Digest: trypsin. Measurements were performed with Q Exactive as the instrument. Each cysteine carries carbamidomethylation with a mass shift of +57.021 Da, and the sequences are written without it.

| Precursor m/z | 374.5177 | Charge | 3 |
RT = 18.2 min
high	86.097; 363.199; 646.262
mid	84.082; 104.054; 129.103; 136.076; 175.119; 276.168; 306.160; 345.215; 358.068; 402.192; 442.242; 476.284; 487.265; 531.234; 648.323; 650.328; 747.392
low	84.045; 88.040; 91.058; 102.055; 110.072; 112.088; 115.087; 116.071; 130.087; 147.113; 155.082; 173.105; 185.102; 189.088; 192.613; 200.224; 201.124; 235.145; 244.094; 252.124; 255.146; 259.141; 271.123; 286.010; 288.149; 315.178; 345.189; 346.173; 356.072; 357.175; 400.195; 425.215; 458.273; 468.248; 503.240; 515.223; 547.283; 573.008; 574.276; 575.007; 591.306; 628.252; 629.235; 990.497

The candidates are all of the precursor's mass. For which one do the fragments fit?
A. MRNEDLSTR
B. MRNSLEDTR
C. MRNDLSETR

Answer: A

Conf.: secure
Explained peaks: y1 (175.119), y2 (276.168), y3 (363.199), y4 (476.284), y5 (591.306), y8 (990.497), b2 (288.149), b3 (402.192), b4 (531.234), b5 (646.262), y2-17 (259.141), y3-18 (345.189), y3-17 (346.173), y4-18 (458.273), b2-17 (271.123), b5-18 (628.252), b5-17 (629.235), a4 (503.240), int ST (189.088), int LS (201.124), int NE (244.094), int RNE (400.195), int RNED (515.223), E-18 immonium (84.045), L/I immonium (86.097), D immonium (88.040), E immonium (102.055), M immonium (104.054), R-17 immonium (112.088)